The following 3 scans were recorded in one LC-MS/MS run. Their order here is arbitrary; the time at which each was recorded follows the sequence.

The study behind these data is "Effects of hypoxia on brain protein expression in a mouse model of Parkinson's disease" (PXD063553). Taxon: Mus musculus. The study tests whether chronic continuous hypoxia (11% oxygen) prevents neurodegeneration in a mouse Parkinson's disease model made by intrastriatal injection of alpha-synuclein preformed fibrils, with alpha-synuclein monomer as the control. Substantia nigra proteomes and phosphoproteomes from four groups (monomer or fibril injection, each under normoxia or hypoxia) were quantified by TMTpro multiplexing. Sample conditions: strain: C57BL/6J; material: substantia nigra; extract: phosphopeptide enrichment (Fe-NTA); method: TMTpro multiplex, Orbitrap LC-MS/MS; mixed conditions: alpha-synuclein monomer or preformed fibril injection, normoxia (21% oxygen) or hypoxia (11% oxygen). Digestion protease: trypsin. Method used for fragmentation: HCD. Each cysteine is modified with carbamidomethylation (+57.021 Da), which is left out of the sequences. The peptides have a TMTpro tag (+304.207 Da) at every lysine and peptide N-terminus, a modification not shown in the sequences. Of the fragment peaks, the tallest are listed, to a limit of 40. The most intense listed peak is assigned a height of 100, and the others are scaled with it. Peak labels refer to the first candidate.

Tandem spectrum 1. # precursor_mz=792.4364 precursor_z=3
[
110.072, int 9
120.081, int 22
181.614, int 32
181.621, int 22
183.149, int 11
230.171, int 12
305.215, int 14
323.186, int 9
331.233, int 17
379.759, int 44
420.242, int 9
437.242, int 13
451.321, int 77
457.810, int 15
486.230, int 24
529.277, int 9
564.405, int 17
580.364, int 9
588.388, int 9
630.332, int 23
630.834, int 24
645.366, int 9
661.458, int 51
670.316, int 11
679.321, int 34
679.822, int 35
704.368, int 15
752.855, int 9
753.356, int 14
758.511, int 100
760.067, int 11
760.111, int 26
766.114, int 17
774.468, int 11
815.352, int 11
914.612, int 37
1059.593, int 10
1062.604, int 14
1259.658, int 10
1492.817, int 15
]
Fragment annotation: 451.321 y1 +K; 564.405 y2 +I; 661.458 y3 +P; 331.233 y3^2; 758.511 y4 +P; 379.759 y4^2; 486.230 b5^2; 679.321 b9^2; 752.855 b10^2 +F; 645.366 b3-H3PO4; 323.186 b3-H3PO4^2; 437.242 b5-H3PO4^2; 1259.658 b9-H3PO4; 630.332 b9-H3PO4^2; 670.316 b9-H2O^2; 120.081 imm(F); 305.215 cleaved tag; 630.834 b9-H3PO4^2+i; 679.822 b9^2+i; 753.356 b10^2+i
Peptide candidates:
1. RDS[Phospho]LDLASDFLPPIK (confidence 98%)
Recorded at 93.9 min

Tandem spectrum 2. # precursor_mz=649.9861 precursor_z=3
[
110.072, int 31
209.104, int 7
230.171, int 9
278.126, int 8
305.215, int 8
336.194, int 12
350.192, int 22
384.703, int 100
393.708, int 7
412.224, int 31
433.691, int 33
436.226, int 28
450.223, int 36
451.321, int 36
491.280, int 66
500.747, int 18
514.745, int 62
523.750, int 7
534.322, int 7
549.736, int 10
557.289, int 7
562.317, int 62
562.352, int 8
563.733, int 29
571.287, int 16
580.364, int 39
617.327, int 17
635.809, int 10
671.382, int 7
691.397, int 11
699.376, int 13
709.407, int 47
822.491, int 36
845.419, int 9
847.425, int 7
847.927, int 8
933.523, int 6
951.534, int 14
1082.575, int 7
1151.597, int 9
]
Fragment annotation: 451.321 y1 +K; 580.364 y2 +E; 709.407 y3 +E; 822.491 y4 +L; 951.534 y5 +E; 1082.575 y6 +M; 491.280 b2 +AD; 562.317 b3 +A; 699.376 b4 +H; 350.192 b4^2; 433.691 b5^2 +S[Phospho]; 563.733 b7^2 +ME; 562.352 y2-H2O; 691.397 y3-H2O; 933.523 y5-H2O; 1151.597 y7-H3PO4; 384.703 b5-H3PO4^2; 450.223 b6-H3PO4^2; 514.745 b7-H3PO4^2; 571.287 b8-H3PO4^2; 635.809 b9-H3PO4^2; 534.322 a3; 671.382 a4; 617.327 p-H3PO4^3; 209.104 int AH; 110.072 imm(H); 305.215 cleaved tag
Peptide candidates:
1. ADAHS[Phospho]MELEEK (confidence 99%)
Recorded at 34.5 min

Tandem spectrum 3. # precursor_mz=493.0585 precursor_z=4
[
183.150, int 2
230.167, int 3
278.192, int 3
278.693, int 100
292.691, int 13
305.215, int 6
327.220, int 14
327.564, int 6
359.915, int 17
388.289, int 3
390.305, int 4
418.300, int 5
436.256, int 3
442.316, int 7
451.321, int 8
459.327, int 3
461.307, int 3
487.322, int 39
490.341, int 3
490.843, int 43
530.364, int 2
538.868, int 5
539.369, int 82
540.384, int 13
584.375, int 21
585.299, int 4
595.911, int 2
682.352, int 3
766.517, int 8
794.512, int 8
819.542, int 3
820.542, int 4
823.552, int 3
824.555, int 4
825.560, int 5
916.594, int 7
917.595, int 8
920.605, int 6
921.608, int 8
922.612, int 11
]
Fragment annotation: 451.321 y1 +K; 442.316 y2^2 +K; 490.843 y3^2 +P; 327.564 y3^3; 539.369 y4^2 +P; 359.915 y4^3; 595.911 y5^2 +L; 418.300 b1 +L; 585.299 b2 +S[Phospho]; 682.352 b3 +P; 487.322 b2-H3PO4; 584.375 b3-H3PO4; 794.512 b5-H3PO4; 390.305 a1; 530.364 int PK; 305.215 cleaved tag
Peptide candidates:
1. LS[Phospho]PPLPPKK (confidence 99%)
Recorded at 61.8 min